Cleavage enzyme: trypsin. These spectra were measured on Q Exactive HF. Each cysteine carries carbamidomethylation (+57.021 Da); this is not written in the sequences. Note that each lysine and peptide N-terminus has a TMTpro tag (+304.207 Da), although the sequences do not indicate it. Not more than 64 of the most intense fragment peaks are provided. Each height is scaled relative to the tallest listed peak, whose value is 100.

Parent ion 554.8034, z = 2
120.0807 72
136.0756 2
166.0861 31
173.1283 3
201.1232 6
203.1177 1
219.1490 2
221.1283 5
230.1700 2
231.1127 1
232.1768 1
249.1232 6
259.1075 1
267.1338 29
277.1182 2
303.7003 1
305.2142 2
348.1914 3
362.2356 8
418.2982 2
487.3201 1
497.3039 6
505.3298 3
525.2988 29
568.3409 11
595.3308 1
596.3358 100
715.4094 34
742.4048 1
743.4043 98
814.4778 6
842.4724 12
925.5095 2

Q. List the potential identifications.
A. GYAFVTF (confident, 99%)

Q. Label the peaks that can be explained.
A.
166.09,y(1) +F
267.13,y(2) +T
362.24,b(1) +G
525.30,b(2) +Y
596.34,b(3) +A
743.40,b(4) +F
842.47,b(5) +V
249.12,y(2)-18
348.19,y(3)-18
925.51,b(6)-18
497.30,a(2)
568.34,a(3)
715.41,a(4)
814.48,a(5)
173.13,int. VT-28
201.12,int. VT
120.08,Imm-F
136.08,Imm-Y
305.21,whole tag

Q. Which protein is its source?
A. Heterogeneous nuclear ribonucleoprotein Q (Syncrip, Q7TP47), residues 114 to 120; number of other genes with the same peptide: 3.

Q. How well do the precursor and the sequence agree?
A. Theoretical m/z 554.8035; mass error -0.3 ppm.